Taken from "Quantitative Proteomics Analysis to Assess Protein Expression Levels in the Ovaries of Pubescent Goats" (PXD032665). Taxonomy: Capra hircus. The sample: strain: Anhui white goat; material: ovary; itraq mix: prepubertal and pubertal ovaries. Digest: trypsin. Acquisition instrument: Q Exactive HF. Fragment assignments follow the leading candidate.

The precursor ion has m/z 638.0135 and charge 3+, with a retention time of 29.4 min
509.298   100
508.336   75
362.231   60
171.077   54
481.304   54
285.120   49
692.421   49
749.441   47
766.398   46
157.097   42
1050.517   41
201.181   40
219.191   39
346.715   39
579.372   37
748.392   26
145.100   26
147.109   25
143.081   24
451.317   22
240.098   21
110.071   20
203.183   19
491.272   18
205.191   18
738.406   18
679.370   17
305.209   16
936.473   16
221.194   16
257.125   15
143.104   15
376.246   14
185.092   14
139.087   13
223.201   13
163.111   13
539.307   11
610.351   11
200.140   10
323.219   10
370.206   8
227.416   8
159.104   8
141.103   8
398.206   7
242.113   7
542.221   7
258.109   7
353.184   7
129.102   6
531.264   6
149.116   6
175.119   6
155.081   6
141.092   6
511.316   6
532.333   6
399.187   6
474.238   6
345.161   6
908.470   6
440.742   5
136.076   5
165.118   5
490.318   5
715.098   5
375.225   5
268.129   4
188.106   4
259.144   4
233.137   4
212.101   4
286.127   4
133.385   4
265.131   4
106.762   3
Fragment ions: {"y1 +K[iTRAQ8plex]": 451.317, "y2 +G": 508.336, "y3 +A": 579.372, "y4 +P[Oxidation]": 692.421, "y4^2+": 346.715, "y5 +G": 749.441, "y5^2+": 375.225, "b1 +[iTRAQ8plex]-G": 362.231, "b2 +F": 509.298, "b4 +P[Oxidation]G": 679.370, "b5 +S": 766.398, "b7 +P[Oxidation]G": 936.473, "b8 +N": 1050.517, "b5-H2O": 748.392, "a2": 481.304, "a5": 738.406, "a7": 908.470, "int(P[Oxidation]G-CO)": 143.081, "int(P[Oxidation]A-CO)": 157.097, "int(P[Oxidation]G)": 171.077, "int(P[Oxidation]A)": 185.092, "int(P[Oxidation]GS-H2O)": 240.098, "int(GP[Oxidation]A)": 242.113, "int(P[Oxidation]GS)": 258.109, "int(P[Oxidation]GN)": 285.120, "int(P[Oxidation]GSP[Oxidation]GN)": 542.221, "whole tag": 305.209}
Leading candidate: [iTRAQ8plex]-GFP[Oxidation]GSP[Oxidation]GNIGP[Oxidation]AGK[iTRAQ8plex]
How sure: 75%
Observed mass: 1911.019 Da